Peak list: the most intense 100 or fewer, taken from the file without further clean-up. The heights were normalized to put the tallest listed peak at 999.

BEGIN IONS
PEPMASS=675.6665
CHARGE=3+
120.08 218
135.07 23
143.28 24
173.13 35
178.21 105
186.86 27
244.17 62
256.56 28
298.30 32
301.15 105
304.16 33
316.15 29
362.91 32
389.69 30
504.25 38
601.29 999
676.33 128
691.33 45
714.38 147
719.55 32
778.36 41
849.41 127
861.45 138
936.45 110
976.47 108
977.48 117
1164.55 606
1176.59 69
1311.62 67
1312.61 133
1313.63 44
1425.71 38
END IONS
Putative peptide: RFC(+57.02)INSASLDFIPAEER (prob. 99%)
Modified residues: carbamidomethylation on C3 | Calculated mass: 2023.9786 Da | Error: -0.4 ppm | Cleavages seen: 10 of 16 | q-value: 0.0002 | Residues whose order the peaks leave open: R1-N5, A14-E15, E16-R17
Peak assignments: 601.29: y5; 1164.55: b10; 120.08: F immonium; 714.38: y6; 861.45: y7; 849.41: b7; 977.48: y8 13C; 936.45: b8; 976.47: y8; 301.15: y5++; 1176.59: y10; 1311.62: b11; 691.33: b5; 778.36: b6; 504.25: y4; 304.16: y2; 389.69: b6++; 316.15: int SLD

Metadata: The study's record names Spodoptera frugiperda and Trichoplusia ni. Sample conditions: strain: High Five; material: cells; extract: tryptic peptides, high pH reversed-phase prefractionated; method: MaxQuant Andromeda peak list, HCD FTMS. The protease here was trypsin. Processing: isotope clusters collapsed and converted to charge 1; other peaks left as measured.